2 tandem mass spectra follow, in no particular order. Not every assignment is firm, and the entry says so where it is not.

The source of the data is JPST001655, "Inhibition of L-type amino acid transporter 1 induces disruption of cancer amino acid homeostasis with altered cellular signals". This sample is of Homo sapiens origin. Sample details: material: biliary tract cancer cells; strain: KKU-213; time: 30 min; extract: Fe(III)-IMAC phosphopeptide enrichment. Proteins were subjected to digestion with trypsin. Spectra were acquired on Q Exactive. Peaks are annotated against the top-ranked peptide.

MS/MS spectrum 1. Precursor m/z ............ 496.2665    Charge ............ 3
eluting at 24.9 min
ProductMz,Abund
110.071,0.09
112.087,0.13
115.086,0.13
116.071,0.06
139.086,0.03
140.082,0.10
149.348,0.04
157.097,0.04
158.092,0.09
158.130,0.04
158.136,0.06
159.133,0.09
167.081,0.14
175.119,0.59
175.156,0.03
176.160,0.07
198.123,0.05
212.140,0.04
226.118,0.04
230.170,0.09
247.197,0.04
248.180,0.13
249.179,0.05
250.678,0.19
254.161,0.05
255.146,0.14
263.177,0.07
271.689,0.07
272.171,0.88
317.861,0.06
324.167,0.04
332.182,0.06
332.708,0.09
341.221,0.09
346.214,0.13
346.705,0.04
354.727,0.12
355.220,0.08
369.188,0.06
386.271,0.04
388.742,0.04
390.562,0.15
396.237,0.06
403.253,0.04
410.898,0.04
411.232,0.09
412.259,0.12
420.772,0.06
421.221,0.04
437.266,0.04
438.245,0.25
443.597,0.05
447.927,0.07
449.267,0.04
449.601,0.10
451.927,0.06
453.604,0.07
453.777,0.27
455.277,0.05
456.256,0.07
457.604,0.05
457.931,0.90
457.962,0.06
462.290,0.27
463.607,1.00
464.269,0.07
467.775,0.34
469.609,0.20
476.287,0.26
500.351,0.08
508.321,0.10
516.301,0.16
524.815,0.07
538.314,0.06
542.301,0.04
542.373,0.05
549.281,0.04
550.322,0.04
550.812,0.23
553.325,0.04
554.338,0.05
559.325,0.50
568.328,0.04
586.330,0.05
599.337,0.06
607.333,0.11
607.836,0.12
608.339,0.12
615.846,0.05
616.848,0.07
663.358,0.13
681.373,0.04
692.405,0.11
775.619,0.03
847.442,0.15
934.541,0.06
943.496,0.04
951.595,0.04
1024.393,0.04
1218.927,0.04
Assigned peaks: y1 = 175.119 | y2 = 272.171 | b1 = 386.271 | b2 = 542.373 | b2^2+ = 271.689 | b5^2+ = 412.259 | b6^2+ = 476.287 | b7^2+ = 524.815 | y1-NH3 = 158.092 | y2-H2O = 254.161 | y2-NH3 = 255.146 | y4-H3PO4 = 438.245 | y6-H3PO4 = 663.358 | y6-H3PO4^2+ = 332.182 | y8-H3PO4 = 847.442 | b2-NH3^2+ = 263.177 | b4-H2O^2+ = 354.727 | b4-NH3^2+ = 355.220 | b5-H2O^2+ = 403.253 | b6-NH3 = 934.541 | b6-NH3^2+ = 467.775 | b7-NH3^2+ = 516.301 | b8-H3PO4^2+ = 559.325 | prec-H3PO4^3+ = 463.607 | int(PQ-CO) = 198.123 | int(PQ) = 226.118 | Imm-R-NH3 = 112.087 | whole tag = 230.170
Candidate: [TMT6plex]-RRPSPQPS[Phospho]PR (99%)
Mods: a TMT 6/10/11-plex tag on the N-terminus and phosphorylation on S8 | Formula: C57[13C]4H105N21[15N]O19P | Calculated mass: 1485.7769 Da | Matched intensity: 47% | Species: Homo sapiens

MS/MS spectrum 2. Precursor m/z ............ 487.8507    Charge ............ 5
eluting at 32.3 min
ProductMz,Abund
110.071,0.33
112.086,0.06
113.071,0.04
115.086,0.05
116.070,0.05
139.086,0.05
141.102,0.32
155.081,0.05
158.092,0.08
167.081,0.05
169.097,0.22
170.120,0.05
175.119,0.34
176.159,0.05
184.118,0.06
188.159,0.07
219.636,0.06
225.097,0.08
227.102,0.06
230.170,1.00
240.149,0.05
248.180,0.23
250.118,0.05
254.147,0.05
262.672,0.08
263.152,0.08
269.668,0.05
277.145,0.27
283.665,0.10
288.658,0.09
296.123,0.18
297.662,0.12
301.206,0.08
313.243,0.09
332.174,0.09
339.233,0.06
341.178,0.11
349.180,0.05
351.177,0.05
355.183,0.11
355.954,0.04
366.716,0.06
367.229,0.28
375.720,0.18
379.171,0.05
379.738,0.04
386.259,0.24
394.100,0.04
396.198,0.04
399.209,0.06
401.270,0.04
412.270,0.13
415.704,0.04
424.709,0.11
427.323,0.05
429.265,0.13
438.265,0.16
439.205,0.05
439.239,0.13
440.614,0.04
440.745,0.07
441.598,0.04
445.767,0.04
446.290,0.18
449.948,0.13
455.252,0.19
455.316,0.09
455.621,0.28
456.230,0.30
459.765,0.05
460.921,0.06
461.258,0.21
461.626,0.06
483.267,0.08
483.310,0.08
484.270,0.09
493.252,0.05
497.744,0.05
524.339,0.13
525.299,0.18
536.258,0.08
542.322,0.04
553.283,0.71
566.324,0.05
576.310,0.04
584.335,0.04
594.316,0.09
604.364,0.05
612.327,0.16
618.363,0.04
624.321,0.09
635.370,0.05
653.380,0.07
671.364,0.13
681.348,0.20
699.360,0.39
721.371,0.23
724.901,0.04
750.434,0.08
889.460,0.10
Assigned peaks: y1 = 175.119 | y3 = 399.209 | y4 = 456.230 | y5 = 553.283 | y5^2+ = 277.145 | y6 = 624.321 | y7 = 721.371 | y9 = 889.460 | b1 = 367.229 | b1^2+ = 184.118 | b2 = 438.265 | b2^2+ = 219.636 | b3 = 525.299 | b3^2+ = 263.152 | b4 = 612.327 | b5 = 699.360 | y1-NH3 = 158.092 | y4-NH3 = 439.205 | y5-NH3 = 536.258 | b3-H2O^2+ = 254.147 | b4-H2O = 594.316 | b4-H2O^2+ = 297.662 | b5-H2O = 681.348 | b5-H2O^2+ = 341.178 | b8-H3PO4^2+ = 497.744 | b10-H3PO4^2+ = 724.901 | a1 = 339.233 | a4 = 584.335 | a5 = 671.364 | int(PGSH) = 379.171 | int(PES[Phospho]) = 394.100 | Imm-H = 110.071 | Imm-R-NH3 = 112.086 | whole tag = 230.170
Candidate: [TMT6plex]-HASSSPES[Phospho]PK[TMT6plex]PAPAPGSHR (80%); [TMT6plex]-HASSS[Phospho]PESPK[TMT6plex]PAPAPGSHR (10%)
The doubt is over which residue is modified.
Species: Homo sapiens